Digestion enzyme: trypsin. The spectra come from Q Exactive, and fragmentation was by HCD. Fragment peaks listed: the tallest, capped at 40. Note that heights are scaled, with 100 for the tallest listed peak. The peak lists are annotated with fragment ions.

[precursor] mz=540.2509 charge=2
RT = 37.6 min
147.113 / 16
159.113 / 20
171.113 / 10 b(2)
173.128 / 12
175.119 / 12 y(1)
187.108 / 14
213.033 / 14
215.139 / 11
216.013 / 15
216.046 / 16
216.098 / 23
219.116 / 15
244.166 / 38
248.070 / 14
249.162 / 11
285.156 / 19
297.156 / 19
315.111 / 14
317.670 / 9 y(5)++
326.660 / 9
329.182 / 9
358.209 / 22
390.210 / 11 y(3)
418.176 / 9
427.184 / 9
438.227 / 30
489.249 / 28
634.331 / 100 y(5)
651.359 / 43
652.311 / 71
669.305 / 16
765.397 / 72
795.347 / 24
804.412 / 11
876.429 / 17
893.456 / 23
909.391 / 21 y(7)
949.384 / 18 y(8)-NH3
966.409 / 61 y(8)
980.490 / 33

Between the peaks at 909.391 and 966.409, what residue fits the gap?
Between the peaks lies a gap of 57.018, matching glycine (G), for which the residue mass is 57.021.

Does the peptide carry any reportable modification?
Yes, this peptide carries deamidation on N3 and carbamidomethylation on C4.

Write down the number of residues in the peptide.
Peptide length = 9 residues.

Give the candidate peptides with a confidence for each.
1) IGN[+0.9840]C[+57.0215]PFSQR 0.98

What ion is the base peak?
That's y(5) at m/z 634.331, in other words the last 5 residues (PFSQR), charge 1+.

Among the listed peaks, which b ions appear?
b2.

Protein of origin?
Chloride intracellular channel protein 4 (CLIC4, Q9XSA7), residues 32 to 40; the same sequence is also encoded elsewhere (other genes: 4).